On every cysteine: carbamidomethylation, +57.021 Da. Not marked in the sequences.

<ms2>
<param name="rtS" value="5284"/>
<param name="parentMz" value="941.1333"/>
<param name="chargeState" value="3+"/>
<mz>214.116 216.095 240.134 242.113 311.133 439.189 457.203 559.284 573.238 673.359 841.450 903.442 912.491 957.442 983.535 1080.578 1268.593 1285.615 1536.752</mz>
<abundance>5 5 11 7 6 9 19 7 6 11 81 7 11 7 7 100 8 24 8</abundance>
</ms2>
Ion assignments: 673.359 (y_7) | 841.450 (y_9 +PA) | 912.491 (y_10 +A) | 983.535 (y_11 +A) | 1080.578 (y_12 +P) | 240.134 (b_3 +APA) | 957.442 (b_10) | 1285.615 (b_13 +SQL) | 559.284 (y_6-NH3) | 1268.593 (b_13-NH3) | 216.095 (SQ internal) | 242.113 (SPG internal) | 457.203 (PGSSQ internal)
Match: APATFNSPGNSQLPGSSQPAAPAPSSVAGR - fairly high, 90%
Mods: none | Chemical formula: C120H189N37O42 | Theoretical neutral mass: 2820.3791 Da | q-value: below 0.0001

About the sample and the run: Species in the dataset: Macaca mulatta and Rattus norvegicus. The study develops an antibody-free, single-shot LC-MS/MS method to profile phosphorylation across the whole heat-stable tau protein, first in young versus aged rat frontal cortex and then in rhesus macaque prefrontal cortex. Macaques of different ages, young (<18 years) and aged (>18 years), including an aged animal with known low tau phosphorylation, were analysed. Each sample was run as total lysate and after TiO2 phosphopeptide enrichment, using either DTT or TCEP reduction. Conditions of this sample: material: dorsolateral prefrontal cortex; time: 19.5 years of age; age group: aged, low tau phosphorylation; extract: heat-stable fraction, total lysate (unenriched). The digestion used trypsin. MS instrument: Q Exactive.